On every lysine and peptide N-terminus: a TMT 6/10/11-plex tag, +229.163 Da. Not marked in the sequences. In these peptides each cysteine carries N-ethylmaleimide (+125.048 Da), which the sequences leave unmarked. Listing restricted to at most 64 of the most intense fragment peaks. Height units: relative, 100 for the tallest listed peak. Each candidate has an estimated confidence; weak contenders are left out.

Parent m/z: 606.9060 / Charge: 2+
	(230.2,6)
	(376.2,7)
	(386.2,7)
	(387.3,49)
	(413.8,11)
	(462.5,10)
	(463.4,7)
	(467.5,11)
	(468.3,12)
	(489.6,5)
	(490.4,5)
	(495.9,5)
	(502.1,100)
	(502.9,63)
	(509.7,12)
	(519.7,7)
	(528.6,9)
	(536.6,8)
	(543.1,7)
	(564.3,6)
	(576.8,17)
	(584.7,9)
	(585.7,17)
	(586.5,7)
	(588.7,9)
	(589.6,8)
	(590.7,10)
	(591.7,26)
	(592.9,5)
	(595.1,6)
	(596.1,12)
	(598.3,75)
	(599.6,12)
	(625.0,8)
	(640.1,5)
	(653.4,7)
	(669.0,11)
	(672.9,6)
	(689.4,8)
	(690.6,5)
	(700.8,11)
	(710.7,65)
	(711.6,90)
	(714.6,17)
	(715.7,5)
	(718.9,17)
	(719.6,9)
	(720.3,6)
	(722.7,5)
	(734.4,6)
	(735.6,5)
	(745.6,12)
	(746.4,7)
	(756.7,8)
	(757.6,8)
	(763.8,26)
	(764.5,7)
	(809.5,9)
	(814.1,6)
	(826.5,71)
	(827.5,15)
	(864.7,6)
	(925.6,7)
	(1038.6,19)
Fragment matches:
m/z 387.3: y3 +VIR
m/z 502.1: y4 +D
m/z 714.6: y6 +IV
m/z 386.2: b1 +R
m/z 711.6: b4 +LIV
m/z 826.5: b5 +D
m/z 925.6: b6 +V
m/z 1038.6: b7 +I
m/z 809.5: b5-NH3 or y7-H2O
m/z 598.3: prec-H2O++
m/z 715.7: y6 M+1
Rank 1: RLIVDVIR (confidence 0.99)
Chemical formula: C52[13C]4H102N15[15N]O13; Bonds covered: 6 of 7; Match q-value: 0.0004; Protein: Ras GTPase-activating-like protein IQGAP1 (Iqgap1, Q9JKF1); Position in protein: 1390-1397; Taxon: Mus musculus; Residues whose order the peaks leave open: I3-V4

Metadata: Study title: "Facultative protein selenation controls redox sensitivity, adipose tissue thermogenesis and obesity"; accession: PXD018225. The biological material was derived from Mus musculus. Digested with trypsin. Recorded with CID fragmentation (instrument: LTQ Orbitrap Velos). Expect fragment mass errors of up to 0.5 m/z.